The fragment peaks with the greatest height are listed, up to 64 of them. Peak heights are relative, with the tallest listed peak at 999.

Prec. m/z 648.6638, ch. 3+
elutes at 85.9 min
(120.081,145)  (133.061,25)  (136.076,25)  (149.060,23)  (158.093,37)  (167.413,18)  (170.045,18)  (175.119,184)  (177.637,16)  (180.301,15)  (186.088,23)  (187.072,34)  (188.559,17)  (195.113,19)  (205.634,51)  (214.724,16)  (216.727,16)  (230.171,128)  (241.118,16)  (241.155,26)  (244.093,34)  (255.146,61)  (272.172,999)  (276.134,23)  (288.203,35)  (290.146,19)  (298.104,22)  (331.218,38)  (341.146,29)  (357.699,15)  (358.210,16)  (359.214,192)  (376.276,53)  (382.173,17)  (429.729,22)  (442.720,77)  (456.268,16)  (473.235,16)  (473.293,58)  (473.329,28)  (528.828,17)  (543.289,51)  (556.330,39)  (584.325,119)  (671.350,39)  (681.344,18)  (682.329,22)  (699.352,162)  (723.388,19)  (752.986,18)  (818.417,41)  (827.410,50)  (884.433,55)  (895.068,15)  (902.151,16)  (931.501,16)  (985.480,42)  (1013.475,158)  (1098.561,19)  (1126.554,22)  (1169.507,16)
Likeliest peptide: (+229.16)-EPQDQGELFQGVDPR
Reliability: 0.99
Runners-up: nothing close
Modified residues: a TMT 6/10/11-plex tag on the N-terminus
Molecular formula: C81[13C]4H131N22[15N]O29
Protein match: Neurosecretory protein VGF (Vgf, Q0VGU4)
Residues: 67-81
Termini: one end was not made by the enzyme
Residues the ladder does not order: G11-D13
Marked peaks:
mz,ion
120.081,imm F
158.093,y1-NH3
175.119,y1
186.088,int QG
187.072,int GE
230.171,tag ion
244.093,int QD
255.146,y2-NH3
272.172,y2
276.134,int FQ
331.218,a1
341.146,int PQD
359.214,b1
456.268,b2
543.289,y5
556.330,a3
584.325,b3
671.350,y6
681.344,b4-H2O
682.329,b4-NH3
699.352,b4
818.417,y7
827.410,b5
884.433,b6
931.501,y8
985.480,a7
1013.475,b7
1098.561,a8
1126.554,b8

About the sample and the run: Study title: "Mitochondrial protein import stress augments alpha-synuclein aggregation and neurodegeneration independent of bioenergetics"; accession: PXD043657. Source species: Mus musculus. Experimental condition: material: spinal cord, Triton X-100 insoluble fraction; extract: 0.5% Triton X-100 insoluble fraction. The proteins were cleaved with trypsin. Acquisition was done on Orbitrap Fusion Lumos.